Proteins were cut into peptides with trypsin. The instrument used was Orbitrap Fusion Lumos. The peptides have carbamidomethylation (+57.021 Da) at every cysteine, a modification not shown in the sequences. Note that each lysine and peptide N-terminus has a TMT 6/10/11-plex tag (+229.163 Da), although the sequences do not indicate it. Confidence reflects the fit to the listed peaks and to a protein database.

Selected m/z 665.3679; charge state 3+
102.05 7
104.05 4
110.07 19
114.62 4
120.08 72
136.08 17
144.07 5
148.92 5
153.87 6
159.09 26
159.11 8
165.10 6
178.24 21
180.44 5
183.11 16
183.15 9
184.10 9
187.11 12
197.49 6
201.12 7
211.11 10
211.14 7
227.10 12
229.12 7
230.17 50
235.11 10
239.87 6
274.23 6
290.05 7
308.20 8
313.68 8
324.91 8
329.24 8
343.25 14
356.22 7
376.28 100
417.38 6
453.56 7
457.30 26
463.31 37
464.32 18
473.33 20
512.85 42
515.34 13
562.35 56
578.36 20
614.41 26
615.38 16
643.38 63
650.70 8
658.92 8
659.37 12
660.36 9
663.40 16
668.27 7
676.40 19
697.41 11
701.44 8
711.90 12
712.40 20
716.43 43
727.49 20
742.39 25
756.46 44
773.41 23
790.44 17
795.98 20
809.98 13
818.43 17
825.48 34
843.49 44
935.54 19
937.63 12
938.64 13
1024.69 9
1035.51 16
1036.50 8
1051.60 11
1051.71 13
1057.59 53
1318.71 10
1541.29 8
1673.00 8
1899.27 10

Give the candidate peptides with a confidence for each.
LNWLSVDFNNWK
Reliability: almost certain, 99%

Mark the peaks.
y1 (376.28); y2 (562.35); y3 (676.40); y4 (790.44); b1 (343.25); b2 (457.30); b3 (643.38); b4 (756.46); b5 (843.49); b7 (1057.59); y4-NH3 (773.41); y6-NH3 (1035.51); b5-H2O (825.48); a3 (615.38); p-H2O+++ (659.37); int(SV-CO) (159.11); int(LS-H2O) (183.11); int(SV) (187.11); int(LS) (201.12); imm. F (120.08); imm. W (159.09); whole tag (230.17)

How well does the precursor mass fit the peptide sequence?
The theoretical m/z is 665.3682, which gives an error of -0.4 ppm.